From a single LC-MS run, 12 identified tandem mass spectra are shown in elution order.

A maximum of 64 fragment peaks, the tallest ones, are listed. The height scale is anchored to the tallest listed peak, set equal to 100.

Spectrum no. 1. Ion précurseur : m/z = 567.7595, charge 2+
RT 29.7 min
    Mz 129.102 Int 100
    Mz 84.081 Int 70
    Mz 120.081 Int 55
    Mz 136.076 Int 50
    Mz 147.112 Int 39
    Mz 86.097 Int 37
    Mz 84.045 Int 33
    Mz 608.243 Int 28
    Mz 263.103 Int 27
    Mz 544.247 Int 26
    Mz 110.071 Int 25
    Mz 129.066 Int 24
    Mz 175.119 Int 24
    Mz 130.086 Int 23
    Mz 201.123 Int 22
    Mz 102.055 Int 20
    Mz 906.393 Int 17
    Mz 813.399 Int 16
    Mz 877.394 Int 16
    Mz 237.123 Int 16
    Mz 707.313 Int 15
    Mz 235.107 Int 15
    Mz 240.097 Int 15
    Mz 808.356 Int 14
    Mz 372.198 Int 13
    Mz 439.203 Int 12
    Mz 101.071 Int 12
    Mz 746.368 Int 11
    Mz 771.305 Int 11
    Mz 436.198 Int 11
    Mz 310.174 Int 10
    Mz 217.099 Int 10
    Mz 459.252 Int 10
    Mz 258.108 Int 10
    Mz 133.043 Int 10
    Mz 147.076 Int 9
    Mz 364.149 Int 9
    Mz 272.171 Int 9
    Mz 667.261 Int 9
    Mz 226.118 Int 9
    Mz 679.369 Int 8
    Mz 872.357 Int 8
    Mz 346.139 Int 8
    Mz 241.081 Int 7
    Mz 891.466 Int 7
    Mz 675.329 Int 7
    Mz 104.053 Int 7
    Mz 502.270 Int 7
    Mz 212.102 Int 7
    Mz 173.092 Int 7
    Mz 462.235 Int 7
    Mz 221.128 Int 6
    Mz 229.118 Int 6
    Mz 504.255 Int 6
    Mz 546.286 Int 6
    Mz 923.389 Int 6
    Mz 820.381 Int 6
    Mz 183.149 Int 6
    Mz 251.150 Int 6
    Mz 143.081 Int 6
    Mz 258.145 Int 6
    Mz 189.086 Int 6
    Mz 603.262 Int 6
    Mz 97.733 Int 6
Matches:
1. VEC[Carbamidomethyl]AEIEER (highly likely, 90%)
Ions assigned: 84.045 imm. E-H2O; 86.097 imm. L/I; 102.055 imm. E; 133.043 imm. C(cam); 175.119 y1; 201.123 a2; 229.118 b2; 546.286 y4; 675.329 y5; 746.368 y6; 906.393 y7

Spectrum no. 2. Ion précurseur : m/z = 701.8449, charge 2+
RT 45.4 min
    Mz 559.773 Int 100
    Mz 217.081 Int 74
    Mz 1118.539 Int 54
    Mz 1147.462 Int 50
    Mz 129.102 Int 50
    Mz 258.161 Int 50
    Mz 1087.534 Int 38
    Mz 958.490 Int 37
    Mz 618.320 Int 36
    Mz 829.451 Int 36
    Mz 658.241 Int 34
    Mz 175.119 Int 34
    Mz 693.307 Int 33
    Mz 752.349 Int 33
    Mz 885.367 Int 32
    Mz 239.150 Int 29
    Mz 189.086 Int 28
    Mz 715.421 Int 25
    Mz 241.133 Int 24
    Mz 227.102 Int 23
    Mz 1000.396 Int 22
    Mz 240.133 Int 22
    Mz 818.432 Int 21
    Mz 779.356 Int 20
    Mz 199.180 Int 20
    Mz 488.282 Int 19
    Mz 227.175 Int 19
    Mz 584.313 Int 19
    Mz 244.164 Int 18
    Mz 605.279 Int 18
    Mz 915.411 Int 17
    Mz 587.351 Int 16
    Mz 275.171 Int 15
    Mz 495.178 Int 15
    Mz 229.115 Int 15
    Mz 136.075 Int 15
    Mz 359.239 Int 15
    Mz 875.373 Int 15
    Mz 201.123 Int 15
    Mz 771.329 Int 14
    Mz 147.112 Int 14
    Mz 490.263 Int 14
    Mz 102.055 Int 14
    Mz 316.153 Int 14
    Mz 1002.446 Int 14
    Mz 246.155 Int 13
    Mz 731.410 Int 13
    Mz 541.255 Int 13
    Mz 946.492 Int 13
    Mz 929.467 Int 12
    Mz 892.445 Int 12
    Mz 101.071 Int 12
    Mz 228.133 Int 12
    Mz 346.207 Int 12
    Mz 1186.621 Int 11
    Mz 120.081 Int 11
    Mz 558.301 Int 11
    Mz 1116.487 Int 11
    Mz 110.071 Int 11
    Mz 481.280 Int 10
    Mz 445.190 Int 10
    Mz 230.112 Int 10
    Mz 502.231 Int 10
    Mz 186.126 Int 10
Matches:
1. SEVEENGAVEIAR (almost certain, 99%)
Ions assigned: 102.055 imm. E; 175.119 y1; 189.086 a2; 217.081 b2; 228.133 int GAV; 246.155 y2; 316.153 b3; 359.239 y3; 445.190 b4; 488.282 y4; 587.351 y5; 829.451 y8; 915.411 b9; 958.490 y9; 1087.534 y10
Probable second peptide in the scan: WVPEITHHC[Carbamidomethyl]PK [z=2] - 147.112 y1; 244.164 y2; 541.255 y4; 779.356 y6; 892.445 y7; 1118.539 y9

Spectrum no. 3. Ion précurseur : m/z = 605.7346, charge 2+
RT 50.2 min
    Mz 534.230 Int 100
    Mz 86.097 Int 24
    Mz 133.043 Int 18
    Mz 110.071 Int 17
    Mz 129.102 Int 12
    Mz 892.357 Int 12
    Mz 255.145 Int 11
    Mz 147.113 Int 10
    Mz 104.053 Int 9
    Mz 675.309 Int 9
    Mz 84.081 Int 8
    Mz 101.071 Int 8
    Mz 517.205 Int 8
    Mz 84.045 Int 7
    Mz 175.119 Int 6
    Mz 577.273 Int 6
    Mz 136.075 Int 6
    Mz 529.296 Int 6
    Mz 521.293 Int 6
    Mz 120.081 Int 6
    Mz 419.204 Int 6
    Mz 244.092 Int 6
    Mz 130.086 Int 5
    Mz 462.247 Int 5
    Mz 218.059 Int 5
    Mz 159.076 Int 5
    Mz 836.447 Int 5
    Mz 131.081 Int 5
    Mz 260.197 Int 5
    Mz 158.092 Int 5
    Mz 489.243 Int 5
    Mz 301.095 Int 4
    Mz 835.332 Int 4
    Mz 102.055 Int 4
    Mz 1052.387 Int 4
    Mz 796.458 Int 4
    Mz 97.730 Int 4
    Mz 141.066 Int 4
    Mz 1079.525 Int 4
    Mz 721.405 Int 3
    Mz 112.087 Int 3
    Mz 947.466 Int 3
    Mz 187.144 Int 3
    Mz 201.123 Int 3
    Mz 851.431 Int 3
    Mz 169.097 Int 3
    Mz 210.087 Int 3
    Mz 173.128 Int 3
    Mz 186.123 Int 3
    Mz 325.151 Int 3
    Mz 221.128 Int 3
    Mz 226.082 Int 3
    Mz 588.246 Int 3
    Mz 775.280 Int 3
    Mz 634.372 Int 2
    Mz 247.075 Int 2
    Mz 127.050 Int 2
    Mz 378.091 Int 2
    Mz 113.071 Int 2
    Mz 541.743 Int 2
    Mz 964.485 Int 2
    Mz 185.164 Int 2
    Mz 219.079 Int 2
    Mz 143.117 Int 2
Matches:
1. GTC[Carbamidomethyl]GC[Carbamidomethyl]GESFHV (almost certain, 99%)
Ions assigned: 84.045 imm. E-H2O; 102.055 imm. E; 110.071 imm. H; 120.081 imm. F; 131.081 a2; 133.043 imm. C(cam); 141.066 b2-H2O; 159.076 b2; 255.145 y2; 301.095 b3-H2O; 489.243 y4; 675.309 y6; 835.332 y7; 892.357 y8; 1052.387 y9

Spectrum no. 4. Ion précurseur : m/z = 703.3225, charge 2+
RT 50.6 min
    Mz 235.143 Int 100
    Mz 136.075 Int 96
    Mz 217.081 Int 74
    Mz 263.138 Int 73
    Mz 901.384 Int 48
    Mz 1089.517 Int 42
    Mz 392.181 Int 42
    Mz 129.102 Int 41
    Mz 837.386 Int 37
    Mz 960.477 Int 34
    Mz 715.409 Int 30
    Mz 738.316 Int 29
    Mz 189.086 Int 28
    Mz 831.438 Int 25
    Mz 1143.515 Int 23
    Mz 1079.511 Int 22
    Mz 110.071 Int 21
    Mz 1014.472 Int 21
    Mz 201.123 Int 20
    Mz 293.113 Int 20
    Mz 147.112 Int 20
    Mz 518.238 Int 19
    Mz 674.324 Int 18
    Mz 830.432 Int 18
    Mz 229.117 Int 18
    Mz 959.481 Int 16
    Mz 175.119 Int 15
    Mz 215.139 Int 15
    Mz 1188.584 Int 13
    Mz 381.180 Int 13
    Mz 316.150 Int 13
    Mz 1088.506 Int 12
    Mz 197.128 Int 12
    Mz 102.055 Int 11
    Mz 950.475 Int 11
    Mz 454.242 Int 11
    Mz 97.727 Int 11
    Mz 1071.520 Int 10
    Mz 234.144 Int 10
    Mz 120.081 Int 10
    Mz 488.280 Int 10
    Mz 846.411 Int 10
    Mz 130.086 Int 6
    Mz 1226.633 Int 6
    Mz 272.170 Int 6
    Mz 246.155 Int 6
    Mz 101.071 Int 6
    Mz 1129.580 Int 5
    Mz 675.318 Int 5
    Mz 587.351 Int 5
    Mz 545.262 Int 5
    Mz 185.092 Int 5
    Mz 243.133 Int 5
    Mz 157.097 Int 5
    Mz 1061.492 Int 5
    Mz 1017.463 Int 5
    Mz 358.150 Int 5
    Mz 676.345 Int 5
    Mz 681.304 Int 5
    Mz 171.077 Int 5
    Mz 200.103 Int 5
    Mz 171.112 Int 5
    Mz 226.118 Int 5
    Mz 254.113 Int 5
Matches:
1. VYEIYGYHM[Oxidation]SK (highly likely, 90%)
Ions assigned: 102.055 imm. E; 110.071 imm. H; 129.102 y1-H2O; 130.086 y1-NH3; 136.075 imm. Y; 147.112 y1; 215.139 int EI-CO; 234.144 y2; 235.143 a2; 243.133 int EI; 263.138 b2; 293.113 int YE; 358.150 int GYH; 381.180 y3; 392.181 b3; 454.242 y4-CH4SO; 518.238 y4; 674.324 y6-CH4SO; 681.304 y5; 738.316 y6; 837.386 y7-CH4SO; 901.384 y7; 950.475 y8-CH4SO; 1014.472 y8; 1079.511 y9-CH4SO; 1143.515 y9

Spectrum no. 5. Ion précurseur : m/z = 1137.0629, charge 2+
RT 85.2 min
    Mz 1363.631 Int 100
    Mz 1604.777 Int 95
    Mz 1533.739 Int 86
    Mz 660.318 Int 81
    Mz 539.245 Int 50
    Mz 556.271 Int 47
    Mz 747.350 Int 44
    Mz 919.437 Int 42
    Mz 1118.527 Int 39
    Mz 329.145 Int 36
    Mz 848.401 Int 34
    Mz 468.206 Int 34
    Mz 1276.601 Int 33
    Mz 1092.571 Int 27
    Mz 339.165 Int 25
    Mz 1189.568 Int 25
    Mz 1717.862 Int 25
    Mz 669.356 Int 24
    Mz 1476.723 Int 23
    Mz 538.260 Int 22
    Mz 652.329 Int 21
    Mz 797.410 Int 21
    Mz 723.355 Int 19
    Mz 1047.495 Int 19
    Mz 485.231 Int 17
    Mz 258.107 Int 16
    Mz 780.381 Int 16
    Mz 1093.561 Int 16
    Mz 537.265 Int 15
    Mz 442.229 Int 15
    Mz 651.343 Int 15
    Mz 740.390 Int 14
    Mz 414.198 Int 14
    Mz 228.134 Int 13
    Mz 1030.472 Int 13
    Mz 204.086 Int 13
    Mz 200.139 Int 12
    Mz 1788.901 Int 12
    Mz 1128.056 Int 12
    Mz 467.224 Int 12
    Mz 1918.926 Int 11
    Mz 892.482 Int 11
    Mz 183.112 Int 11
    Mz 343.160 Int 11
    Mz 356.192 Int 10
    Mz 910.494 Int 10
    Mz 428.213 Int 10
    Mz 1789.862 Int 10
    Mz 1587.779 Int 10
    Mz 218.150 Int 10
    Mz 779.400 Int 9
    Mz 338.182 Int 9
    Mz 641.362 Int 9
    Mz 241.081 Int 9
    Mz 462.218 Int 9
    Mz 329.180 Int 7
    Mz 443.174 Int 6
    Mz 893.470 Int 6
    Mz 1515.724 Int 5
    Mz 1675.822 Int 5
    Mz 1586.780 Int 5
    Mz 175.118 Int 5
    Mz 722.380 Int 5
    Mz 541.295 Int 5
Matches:
1. QVQEAIAGISSAAQATSPTDEAK (almost certain, 99%)
Ions assigned: 200.139 a2; 218.150 y2; 228.134 b2; 258.107 int QE; 329.145 int QEA; 329.180 y3-H2O; 338.182 b3-H2O; 339.165 b3-NH3; 356.192 b3; 428.213 int VQEA; 442.229 int QEAI; 443.174 int PTDE; 462.218 y4; 467.224 b4-H2O; 468.206 b4-NH3; 485.231 b4; 538.260 b5-H2O; 539.245 b5-NH3; 556.271 b5; 641.362 a6; 651.343 b6-H2O; 652.329 b6-NH3; 660.318 y6; 669.356 b6; 722.380 b7-H2O; 740.390 b7; 747.350 y7; 779.400 b8-H2O; 780.381 b8-NH3; 797.410 b8; 848.401 y8; 892.482 b9-H2O; 893.470 b9-NH3; 910.494 b9; 919.437 y9; 1030.472 y10-NH3; 1047.495 y10; 1118.527 y11; 1128.056 p-H2O 2+; 1189.568 y12; 1276.601 y13; 1363.631 y14; 1476.723 y15; 1515.724 y16-H2O; 1533.739 y16; 1604.777 y17; 1717.862 y18; 1788.901 y19

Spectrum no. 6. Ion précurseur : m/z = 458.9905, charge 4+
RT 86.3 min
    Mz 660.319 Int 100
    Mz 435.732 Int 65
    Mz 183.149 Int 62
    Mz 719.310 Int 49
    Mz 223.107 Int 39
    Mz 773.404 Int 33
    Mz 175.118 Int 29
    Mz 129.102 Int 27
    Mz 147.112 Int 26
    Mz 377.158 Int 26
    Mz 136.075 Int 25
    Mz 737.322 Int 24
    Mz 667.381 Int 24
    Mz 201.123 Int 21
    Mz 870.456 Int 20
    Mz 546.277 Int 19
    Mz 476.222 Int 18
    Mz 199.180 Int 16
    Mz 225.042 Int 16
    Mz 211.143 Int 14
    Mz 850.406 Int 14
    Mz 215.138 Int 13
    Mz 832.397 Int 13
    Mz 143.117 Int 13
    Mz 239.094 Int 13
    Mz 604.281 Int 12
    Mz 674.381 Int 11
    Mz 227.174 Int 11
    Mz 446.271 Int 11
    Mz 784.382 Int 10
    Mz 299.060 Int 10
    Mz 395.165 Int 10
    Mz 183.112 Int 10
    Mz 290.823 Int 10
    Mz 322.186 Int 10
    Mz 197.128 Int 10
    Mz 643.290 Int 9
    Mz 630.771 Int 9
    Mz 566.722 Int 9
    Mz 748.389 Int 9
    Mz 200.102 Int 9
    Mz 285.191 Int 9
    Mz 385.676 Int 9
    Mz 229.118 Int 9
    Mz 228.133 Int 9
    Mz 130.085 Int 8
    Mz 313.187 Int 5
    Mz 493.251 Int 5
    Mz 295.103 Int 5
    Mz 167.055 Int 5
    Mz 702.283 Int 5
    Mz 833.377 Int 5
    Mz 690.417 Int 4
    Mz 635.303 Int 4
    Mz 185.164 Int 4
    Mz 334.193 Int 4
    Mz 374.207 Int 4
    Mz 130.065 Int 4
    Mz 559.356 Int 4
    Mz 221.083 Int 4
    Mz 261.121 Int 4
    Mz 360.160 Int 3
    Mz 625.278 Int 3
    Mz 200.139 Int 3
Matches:
1. EQHVQDIIPINSHFR (almost certain, 99%)
Ions assigned: 175.118 y1; 183.149 int IP-CO; 199.180 int II-CO; 200.139 int VQ-CO; 201.123 int DI-CO; 211.143 int IP; 227.174 int II; 228.133 int VQ; 229.118 int DI; 290.823 y7 3+; 322.186 y2; 360.160 b6-H2O 2+; 377.158 b3-H2O; 395.165 b3; 435.732 y7 2+; 476.222 b4-H2O; 493.251 int QHVQ; 546.277 y4; 604.281 b5-H2O; 643.290 y5-NH3; 660.319 y5; 719.310 b6-H2O; 737.322 b6; 773.404 y6; 832.397 b7-H2O; 833.377 b7-NH3; 850.406 b7; 870.456 y7

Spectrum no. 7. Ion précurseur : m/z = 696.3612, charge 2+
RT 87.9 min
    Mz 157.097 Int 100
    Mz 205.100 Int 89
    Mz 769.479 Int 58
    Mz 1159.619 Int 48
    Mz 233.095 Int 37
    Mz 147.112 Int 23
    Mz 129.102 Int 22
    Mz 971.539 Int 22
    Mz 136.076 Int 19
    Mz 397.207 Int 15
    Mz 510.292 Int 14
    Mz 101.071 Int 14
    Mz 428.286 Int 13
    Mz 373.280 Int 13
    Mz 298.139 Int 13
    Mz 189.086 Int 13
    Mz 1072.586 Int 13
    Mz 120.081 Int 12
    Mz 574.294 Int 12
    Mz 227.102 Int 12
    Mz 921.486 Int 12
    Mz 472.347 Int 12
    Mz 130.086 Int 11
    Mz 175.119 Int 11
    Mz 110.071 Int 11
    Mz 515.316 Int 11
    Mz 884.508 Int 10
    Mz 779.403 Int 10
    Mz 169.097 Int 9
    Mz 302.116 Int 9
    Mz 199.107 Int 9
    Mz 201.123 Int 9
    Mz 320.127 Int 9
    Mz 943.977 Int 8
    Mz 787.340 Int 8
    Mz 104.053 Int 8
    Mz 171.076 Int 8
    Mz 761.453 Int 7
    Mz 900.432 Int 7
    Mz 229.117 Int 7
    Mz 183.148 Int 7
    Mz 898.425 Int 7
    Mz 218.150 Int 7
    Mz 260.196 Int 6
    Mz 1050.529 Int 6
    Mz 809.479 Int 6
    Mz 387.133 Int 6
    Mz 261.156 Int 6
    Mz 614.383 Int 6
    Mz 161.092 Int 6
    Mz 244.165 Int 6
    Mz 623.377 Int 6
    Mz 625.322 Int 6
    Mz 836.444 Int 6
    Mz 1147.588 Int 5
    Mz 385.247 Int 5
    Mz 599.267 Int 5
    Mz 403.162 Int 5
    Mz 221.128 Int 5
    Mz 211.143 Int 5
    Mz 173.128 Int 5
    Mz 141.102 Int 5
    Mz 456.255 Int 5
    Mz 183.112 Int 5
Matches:
1. TMSTSDPAEVLIK (almost certain, 99%)
Ions assigned: 104.053 imm. M; 129.102 y1-H2O; 130.086 y1-NH3; 141.102 int PA-CO; 147.112 y1; 161.092 int ST-CO; 169.097 int PA; 171.076 int ST-H2O; 189.086 int ST; 201.123 int EV-CO; 205.100 a2; 229.117 int EV; 233.095 b2; 260.196 y2; 298.139 int PAE; 302.116 b3-H2O; 320.127 b3; 373.280 y3; 385.247 y7 2+; 397.207 int PAEV; 403.162 b4-H2O; 472.347 y4; 510.292 int PAEVL; 623.377 int PAEVLI; 769.479 y7; 884.508 y8; 971.539 y9; 1072.586 y10; 1159.619 y11

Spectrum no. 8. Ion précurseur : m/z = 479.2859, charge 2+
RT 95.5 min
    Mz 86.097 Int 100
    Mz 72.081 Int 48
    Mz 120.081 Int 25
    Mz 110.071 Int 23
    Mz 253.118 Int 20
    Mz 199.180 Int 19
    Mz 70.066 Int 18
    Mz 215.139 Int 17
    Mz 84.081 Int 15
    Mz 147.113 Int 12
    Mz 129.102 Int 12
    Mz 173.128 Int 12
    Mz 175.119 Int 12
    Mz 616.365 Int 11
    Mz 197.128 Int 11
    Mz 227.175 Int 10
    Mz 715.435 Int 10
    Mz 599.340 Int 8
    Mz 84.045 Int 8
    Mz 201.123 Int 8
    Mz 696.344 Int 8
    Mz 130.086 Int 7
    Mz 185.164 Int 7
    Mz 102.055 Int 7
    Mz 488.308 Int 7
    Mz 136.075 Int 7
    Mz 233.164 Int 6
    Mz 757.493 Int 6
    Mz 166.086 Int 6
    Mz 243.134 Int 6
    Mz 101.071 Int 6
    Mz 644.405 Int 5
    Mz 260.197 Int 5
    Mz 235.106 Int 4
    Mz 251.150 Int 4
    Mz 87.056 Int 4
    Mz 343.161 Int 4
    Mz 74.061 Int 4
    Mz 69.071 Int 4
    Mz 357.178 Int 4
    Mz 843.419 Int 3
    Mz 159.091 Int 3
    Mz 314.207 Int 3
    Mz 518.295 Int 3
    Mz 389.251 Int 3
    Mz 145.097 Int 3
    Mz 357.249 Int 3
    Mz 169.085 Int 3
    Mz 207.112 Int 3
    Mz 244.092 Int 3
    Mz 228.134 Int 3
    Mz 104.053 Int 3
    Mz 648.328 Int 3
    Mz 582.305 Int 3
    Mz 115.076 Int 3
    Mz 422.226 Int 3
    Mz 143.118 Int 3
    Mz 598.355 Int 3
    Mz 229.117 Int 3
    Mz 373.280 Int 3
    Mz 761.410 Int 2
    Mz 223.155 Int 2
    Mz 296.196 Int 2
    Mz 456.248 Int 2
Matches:
1. ELVQDLLK (almost certain, 99%)
Ions assigned: 72.081 imm. V; 84.045 imm. E-H2O; 84.081 imm. K-NH3; 86.097 imm. L/I; 101.071 imm. Q; 102.055 a1; 129.102 y1-H2O; 130.086 y1-NH3; 147.113 y1; 199.180 int LL-CO; 201.123 int DL-CO; 215.139 a2; 227.175 int LL; 228.134 int VQ; 229.117 int DL; 243.134 b2; 244.092 int QD; 260.197 y2; 314.207 a3; 343.161 int VQD; 357.178 int QDL; 373.280 y3; 456.248 int LVQD; 488.308 y4; 598.355 y5-H2O; 599.340 y5-NH3; 616.365 y5; 715.435 y6

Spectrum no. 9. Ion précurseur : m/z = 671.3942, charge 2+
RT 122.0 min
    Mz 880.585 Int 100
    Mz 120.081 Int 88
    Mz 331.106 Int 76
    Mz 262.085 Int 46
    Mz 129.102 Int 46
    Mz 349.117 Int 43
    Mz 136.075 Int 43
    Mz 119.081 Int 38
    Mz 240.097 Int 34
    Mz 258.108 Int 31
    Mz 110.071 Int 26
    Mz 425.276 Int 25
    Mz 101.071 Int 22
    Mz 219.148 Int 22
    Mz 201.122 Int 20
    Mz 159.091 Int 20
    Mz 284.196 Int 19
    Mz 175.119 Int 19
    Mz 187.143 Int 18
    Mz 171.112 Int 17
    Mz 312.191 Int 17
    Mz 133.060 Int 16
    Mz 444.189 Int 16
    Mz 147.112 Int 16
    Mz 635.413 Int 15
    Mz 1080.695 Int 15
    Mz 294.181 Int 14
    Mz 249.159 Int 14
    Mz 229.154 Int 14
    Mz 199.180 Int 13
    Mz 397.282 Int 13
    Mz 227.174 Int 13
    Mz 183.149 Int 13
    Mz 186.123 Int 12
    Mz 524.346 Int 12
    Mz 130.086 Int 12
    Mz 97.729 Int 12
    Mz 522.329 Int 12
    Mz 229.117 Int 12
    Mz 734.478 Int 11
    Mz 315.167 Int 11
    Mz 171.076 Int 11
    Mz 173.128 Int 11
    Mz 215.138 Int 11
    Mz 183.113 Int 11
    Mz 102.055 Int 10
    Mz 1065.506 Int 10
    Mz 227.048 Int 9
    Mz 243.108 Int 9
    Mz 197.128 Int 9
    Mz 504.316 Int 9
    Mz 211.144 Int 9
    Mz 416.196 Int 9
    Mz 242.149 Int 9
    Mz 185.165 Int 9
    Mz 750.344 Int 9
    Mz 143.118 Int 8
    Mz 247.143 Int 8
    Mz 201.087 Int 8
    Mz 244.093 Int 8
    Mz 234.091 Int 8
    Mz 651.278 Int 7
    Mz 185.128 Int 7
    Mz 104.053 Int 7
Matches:
1. TC[Carbamidomethyl]SIPIPTIIVK (highly likely, 90%)
Ions assigned: 129.102 y1-H2O; 130.086 y1-NH3; 147.112 y1; 229.154 y2-NH3; 234.091 a2; 262.085 b2; 294.181 int IPT-H2O; 312.191 int IPT; 331.106 b3-H2O; 349.117 b3; 425.276 int IPTI; 444.189 b4-H2O; 522.329 int PIPTI; 524.346 int PTIIV; 635.413 int PIPTII; 880.585 y8; 1080.695 y10

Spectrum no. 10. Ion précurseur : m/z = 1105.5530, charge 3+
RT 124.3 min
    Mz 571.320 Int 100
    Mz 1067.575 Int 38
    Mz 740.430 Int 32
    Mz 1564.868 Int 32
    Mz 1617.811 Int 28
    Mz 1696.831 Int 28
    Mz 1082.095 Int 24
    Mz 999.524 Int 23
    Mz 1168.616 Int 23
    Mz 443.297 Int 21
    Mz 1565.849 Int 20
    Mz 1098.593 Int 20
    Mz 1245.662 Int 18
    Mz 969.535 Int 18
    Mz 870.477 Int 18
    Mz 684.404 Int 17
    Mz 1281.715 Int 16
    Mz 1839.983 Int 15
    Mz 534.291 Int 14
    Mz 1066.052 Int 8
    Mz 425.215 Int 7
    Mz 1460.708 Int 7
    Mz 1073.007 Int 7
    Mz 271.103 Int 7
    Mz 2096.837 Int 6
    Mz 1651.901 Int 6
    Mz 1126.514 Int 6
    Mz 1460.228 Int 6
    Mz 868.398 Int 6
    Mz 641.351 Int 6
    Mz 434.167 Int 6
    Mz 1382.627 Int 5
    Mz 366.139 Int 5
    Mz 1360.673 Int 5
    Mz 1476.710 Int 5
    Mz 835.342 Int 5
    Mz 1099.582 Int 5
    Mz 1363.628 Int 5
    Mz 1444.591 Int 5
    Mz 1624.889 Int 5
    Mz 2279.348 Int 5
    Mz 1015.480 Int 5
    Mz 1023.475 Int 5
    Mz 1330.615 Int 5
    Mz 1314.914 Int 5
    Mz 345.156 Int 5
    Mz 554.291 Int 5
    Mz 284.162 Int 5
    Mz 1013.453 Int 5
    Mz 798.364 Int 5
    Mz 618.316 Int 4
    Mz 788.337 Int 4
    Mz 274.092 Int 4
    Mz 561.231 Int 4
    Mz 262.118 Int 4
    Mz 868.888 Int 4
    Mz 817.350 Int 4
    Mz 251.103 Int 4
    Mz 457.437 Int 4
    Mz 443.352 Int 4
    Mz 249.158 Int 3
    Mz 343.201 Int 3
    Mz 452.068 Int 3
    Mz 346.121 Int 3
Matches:
1. GGFTEDDLTTDPLLSTSPSVITPTEPAEPAKK (highly likely, 90%)
Ions assigned: 262.118 b3; 284.162 int PSV; 345.156 b4-H2O; 346.121 int TED; 443.297 y4; 534.291 y10 2+; 641.351 y12 2+; 740.430 y7; 817.350 b8-H2O; 835.342 b8; 1067.575 y10; 1082.095 y21 2+; 1168.616 y11; 1281.715 y12; 1564.868 y15; 1651.901 y16; 1839.983 y18

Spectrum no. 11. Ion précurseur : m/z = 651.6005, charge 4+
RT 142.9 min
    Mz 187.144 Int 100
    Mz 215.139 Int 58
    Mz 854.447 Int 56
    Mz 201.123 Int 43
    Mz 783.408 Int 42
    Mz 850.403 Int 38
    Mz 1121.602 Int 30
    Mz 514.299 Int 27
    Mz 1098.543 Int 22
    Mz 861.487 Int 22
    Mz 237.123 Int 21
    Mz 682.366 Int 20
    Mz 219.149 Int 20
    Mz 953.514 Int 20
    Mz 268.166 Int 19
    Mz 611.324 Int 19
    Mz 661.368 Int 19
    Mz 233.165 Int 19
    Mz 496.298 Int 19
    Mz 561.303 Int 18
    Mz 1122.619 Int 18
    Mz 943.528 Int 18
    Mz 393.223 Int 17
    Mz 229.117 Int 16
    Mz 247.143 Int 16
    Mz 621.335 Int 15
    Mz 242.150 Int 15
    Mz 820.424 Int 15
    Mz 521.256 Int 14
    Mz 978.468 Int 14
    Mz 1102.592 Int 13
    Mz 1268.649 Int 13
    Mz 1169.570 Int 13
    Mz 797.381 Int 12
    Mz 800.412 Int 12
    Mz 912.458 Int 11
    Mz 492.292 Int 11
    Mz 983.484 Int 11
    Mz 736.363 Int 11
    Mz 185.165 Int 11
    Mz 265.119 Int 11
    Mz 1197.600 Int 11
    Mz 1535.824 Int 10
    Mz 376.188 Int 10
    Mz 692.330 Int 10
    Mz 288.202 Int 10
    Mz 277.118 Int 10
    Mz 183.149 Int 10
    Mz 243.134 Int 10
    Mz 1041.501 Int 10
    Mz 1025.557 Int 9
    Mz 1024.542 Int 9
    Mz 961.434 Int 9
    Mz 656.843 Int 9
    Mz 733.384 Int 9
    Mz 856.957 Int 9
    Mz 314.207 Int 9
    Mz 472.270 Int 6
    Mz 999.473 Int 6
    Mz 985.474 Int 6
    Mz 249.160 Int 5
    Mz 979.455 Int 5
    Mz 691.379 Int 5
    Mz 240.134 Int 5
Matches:
1. TLVALFTDHQWVAPAVATADLHAR (almost certain, 99%)
Ions assigned: 187.144 a2; 201.123 int DL-CO; 215.139 b2; 229.117 int DL; 240.134 int APA; 242.150 int AVA; 268.166 int VAP; 314.207 b3; 496.298 y4; 561.303 y11 2+; 611.324 y5; 656.843 b11 2+; 682.366 y6; 783.408 y7; 854.447 y8; 953.514 y9; 1024.542 y10; 1121.602 y11

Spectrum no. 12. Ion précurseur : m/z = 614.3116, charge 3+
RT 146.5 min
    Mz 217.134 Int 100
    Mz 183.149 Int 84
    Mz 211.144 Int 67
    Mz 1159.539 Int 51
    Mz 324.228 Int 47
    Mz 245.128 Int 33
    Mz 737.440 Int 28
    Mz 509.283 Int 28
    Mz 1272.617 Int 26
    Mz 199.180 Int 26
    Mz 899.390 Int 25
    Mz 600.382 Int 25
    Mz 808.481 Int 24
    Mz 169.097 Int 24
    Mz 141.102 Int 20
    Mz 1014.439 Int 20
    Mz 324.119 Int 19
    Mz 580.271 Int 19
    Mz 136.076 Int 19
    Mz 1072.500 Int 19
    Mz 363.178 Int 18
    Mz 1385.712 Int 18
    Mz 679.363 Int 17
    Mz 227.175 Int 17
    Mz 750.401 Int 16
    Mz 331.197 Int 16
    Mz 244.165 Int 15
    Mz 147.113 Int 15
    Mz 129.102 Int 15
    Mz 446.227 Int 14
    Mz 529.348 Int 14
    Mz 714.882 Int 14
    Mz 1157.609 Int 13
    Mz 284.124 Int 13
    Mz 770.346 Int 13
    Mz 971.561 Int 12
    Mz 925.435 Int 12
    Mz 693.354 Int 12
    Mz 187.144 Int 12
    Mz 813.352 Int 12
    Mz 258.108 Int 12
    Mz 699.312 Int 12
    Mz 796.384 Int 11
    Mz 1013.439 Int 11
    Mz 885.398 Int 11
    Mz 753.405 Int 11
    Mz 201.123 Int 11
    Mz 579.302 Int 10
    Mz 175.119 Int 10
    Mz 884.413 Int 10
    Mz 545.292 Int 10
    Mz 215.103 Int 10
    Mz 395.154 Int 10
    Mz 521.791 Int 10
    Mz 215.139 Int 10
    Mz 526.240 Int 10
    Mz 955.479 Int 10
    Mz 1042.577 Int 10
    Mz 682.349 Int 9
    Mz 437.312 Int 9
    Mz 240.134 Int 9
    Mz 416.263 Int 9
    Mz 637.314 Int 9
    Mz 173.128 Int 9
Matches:
1. EDPAASLDAYAHALLAGR (almost certain, 99%)
Ions assigned: 136.076 imm. Y; 175.119 y1; 240.134 int PAA; 284.124 int DPA; 324.119 b3-H2O; 395.154 b4-H2O; 416.263 y4; 521.791 y10 2+; 529.348 y5; 579.302 y11 2+; 600.382 y6; 679.363 y13 2+; 714.882 y14 2+; 737.440 y7; 750.401 y15 2+; 796.384 b16-H2O 2+; 808.481 y8; 1042.577 y10; 1157.609 y11

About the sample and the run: Derived from Mus musculus. Sample details: material: whole brain; genotype: microglia-specific Grb2 knockout (Cx3cr1-Cre Grb2 fl/fl); health: hydrocephalus. The peptides result from digestion with trypsin. Spectra from Q Exactive Plus, fragmentation method HCD.